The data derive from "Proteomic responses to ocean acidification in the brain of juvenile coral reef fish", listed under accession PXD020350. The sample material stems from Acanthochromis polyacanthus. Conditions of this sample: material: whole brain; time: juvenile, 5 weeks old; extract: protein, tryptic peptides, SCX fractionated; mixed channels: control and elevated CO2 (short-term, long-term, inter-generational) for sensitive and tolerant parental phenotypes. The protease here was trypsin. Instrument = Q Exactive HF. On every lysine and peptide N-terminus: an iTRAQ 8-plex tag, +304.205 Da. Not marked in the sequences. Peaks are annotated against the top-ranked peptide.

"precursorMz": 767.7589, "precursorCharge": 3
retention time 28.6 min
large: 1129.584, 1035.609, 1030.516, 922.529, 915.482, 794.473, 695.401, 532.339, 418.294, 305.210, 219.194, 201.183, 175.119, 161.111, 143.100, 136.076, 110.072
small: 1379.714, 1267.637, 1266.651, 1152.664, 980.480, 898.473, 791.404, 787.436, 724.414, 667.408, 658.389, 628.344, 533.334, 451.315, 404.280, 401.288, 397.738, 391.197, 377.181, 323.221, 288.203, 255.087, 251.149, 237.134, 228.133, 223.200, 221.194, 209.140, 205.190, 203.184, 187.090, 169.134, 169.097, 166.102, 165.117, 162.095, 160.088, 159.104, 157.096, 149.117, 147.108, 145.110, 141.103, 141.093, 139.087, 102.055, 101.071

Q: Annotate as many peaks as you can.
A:
* 175.119 = y1 +R
* 288.203 = y2 +I
* 401.288 = y3 +L
* 658.389 = y5 +QE
* 787.436 = y6 +E
* 915.482 = y7 +Q
* 1030.516 = y8 +D
* 1129.584 = y9 +V
* 1266.651 = y10 +H
* 1379.714 = y11 +L
* 418.294 = b1 +I
* 532.339 = b2 +N
* 695.401 = b3 +Y
* 794.473 = b4 +V
* 922.529 = b5 +Q
* 1035.609 = b6 +L
* 898.473 = y7-NH3
* 667.408 = a3
* 209.140 = internal HV-CO
* 228.133 = internal VQ
* 237.134 = internal HV
* 251.149 = internal LH
* 377.181 = internal NYV
* 391.197 = internal YVQ
* 101.071 = immonium Q
* 102.055 = immonium E
* 110.072 = immonium H
* 136.076 = immonium Y
* 305.210 = intact tag

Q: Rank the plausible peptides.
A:
1. INYVQLHVDQEQELIR [fairly confident, 90%]

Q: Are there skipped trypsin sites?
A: None.